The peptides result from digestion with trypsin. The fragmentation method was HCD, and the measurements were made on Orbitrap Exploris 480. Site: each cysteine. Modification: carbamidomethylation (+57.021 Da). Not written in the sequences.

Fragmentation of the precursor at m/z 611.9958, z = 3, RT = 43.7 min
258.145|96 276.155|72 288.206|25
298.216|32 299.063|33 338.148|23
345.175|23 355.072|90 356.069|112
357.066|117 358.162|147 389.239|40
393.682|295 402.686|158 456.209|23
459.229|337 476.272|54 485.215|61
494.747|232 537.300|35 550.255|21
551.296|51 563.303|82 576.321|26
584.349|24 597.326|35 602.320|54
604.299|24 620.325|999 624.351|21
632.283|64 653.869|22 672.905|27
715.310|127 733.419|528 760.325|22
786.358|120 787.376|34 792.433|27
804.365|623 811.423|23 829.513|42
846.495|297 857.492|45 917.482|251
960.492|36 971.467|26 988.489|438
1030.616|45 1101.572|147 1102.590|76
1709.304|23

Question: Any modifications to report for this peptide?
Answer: No modification to report.

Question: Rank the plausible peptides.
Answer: HAEFFTALALLGSSIEK (confident, 99%)

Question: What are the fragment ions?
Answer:
- 276.155: y2
- 389.239: y3
- 476.272: y4
- 563.303: y5
- 620.325: y6
- 846.495: y8
- 1030.616: y10
- 338.148: b3
- 485.215: b4
- 632.283: b5
- 804.365: b7
- 402.686: b7++
- 459.229: b8++
- 988.489: b9
- 494.747: b9++
- 1101.572: b10
- 551.296: b10++
- 258.145: y2-H2O
- 602.320: y6-H2O
- 358.162: b6-H2O++
- 786.358: b7-H2O
- 393.682: b7-H2O++
- 960.492: a9
- 345.175: int LGSS